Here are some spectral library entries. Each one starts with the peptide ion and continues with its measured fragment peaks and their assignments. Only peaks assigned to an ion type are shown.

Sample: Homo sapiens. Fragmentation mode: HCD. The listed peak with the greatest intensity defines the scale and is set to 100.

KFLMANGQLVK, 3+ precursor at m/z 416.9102
{120.081, 34} (Imm-F)
{129.103, 58} (y1-H2O)
{130.087, 45} (y1-NH3)
{147.113, 82} (y1)
{186.088, 35} (int. AN)
{217.138, 16} (int. LM-CO)
{233.166, 24} (int. FL-CO)
{243.109, 12} (int. ANG)
{245.133, 8} (int. LM)
{246.182, 46} (y2)
{258.161, 9} (b2-H2O)
{261.161, 16} (int. FL)
{276.172, 13} (b2)
{299.172, 26} (int. GQL)
{300.131, 20} (int. NGQ)
{359.266, 51} (y3)
{361.262, 10} (a3)
{371.245, 43} (b3-H2O)
{372.228, 14} (b3-NH3)
{389.256, 100} (b3)
{392.202, 9} (int. FLM)
{413.216, 15} (int. NGQL)
{470.299, 16} (y4-NH3)
{487.327, 8} (y4)
{492.302, 11} (a4)
{502.287, 12} (b4-H2O)
{520.297, 89} (b4)
{544.347, 71} (y5)
{563.338, 8} (a5)
{591.334, 38} (b5)
{641.364, 33} (y6-NH3)
{658.390, 58} (y6)
{712.402, 47} (y7-NH3)
{729.427, 22} (y7)
{762.397, 21} (b7)
{873.432, 13} (b8-NH3)
{890.457, 8} (b8)
Est. probability: 0.99